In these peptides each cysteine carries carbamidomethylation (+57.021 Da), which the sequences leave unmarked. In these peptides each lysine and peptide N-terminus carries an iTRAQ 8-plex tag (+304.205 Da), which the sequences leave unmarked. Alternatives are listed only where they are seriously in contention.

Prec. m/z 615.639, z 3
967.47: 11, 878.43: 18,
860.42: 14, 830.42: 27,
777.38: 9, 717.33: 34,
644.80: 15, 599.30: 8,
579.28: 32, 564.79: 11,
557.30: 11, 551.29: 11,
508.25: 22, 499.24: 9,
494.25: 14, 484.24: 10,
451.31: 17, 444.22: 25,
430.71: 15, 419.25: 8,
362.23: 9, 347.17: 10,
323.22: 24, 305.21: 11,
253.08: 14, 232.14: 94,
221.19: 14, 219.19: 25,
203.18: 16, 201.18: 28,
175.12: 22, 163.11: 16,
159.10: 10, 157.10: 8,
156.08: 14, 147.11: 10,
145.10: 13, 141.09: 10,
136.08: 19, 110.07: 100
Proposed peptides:
1. GGCPTTHLCLPN(+0.98)GR (near certain)
Modifications: deamidation on N12
Monoisotopic mass: 1843.8976 Da
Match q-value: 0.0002
Protein: Nidogen-2 (C7M84_021317, A0A423S9W3)
Residues: 259-272
Species: Penaeus vannamei
Annotated peaks: [(110.07, "imm H"), (232.14, "y2"), (717.33, "y6"), (579.28, "b3"), (830.42, "y7"), (444.22, "y4"), (508.25, "b7^2"), (175.12, "y1"), (878.43, "b6"), (644.80, "b9^2"), (860.42, "b6-18"), (551.29, "a3"), (967.47, "y8"), (564.79, "b8^2"), (557.30, "y5"), (484.24, "y8^2"), (347.17, "y3"), (499.24, "b7-18^2"), (362.23, "b1"), (777.38, "b5"), (419.25, "b2")]

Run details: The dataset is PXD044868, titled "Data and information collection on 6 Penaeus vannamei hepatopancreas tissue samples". The origin of the sample is Penaeus vannamei. The sample: material: hepatopancreas; treatment: white spot syndrome virus infection; time: 12 h post infection. The proteins underwent trypsin digestion. Data were collected on Q Exactive HF.